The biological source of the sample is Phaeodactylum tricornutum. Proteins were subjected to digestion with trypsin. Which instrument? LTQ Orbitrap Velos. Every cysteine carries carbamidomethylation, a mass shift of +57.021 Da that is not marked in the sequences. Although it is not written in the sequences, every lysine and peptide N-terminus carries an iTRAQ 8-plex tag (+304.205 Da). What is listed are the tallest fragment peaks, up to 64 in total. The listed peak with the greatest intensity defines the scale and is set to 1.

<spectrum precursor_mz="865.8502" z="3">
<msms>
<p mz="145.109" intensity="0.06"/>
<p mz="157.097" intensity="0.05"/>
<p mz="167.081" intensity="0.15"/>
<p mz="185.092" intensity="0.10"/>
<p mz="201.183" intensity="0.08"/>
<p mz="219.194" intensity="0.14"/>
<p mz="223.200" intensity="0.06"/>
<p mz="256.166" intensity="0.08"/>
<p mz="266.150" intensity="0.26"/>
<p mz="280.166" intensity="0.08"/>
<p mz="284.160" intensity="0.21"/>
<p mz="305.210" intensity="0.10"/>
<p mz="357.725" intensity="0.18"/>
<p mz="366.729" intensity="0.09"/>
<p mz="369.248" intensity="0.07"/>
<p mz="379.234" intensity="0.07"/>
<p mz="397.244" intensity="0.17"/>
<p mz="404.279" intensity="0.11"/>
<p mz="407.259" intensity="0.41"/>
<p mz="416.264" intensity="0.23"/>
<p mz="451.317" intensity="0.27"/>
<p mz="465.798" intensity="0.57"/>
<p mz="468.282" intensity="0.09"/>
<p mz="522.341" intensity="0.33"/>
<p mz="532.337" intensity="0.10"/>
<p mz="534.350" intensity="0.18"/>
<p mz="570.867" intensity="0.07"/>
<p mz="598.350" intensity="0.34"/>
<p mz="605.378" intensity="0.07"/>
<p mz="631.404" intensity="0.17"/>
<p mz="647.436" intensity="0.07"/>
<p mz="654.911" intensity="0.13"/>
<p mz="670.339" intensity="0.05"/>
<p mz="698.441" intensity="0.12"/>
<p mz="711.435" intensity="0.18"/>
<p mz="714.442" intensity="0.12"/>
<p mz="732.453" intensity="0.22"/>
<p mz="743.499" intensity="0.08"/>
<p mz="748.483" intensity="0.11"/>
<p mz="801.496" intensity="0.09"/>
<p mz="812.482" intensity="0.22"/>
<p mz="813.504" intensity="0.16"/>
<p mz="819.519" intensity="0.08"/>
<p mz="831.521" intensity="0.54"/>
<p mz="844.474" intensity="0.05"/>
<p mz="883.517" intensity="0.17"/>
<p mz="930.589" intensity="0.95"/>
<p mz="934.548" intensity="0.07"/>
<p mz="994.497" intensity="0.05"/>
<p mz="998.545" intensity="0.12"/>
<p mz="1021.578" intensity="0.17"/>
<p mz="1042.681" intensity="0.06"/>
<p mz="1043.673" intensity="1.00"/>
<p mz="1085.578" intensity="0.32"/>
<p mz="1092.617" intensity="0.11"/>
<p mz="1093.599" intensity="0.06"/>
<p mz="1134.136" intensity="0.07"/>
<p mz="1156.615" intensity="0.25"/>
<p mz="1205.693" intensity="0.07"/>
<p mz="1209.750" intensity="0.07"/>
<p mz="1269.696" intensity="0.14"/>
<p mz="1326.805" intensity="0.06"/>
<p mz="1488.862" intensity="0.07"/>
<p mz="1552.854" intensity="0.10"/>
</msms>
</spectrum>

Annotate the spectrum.
1043.67 b8, 930.59 b7, 831.52 b6, 598.35 y2, 1085.58 y7, 451.32 y1, 266.15 internal PSV-H2O, 1156.62 y8, 732.45 b5, 812.48 y4, 284.16 internal PSV, 711.44 y3, 534.35 y2-CH4SO, 397.24 internal VLPS, 883.52 y5, 631.40 b4, 1021.58 y7-CH4SO, 813.50 b6-H2O, 167.08 internal PS-H2O, 1269.70 y9, 998.55 y6, 714.44 b5-H2O, 748.48 y4-CH4SO, 404.28 b1, 1092.62 y8-CH4SO, 1552.85 y12, 305.21 whole tag, 185.09 internal PS, 532.34 b3, 468.28 internal PSVLA, 819.52 y5-CH4SO, 1209.75 b10-H2O, 1205.69 y9-CH4SO, 647.44 y3-CH4SO, 934.55 y6-CH4SO, 157.10 internal PS-CO

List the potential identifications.
* VGAVTVVLPSVLASDATIM[+15.9949]K | 0.99

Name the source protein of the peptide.
Cytosol aminopeptidase domain-containing protein (PTTT1_LOCUS52134, A0A8J9XCY1), residues 48 to 67.

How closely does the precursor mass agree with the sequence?
The mass error is +4.2 ppm, as the calculated m/z is 865.8466.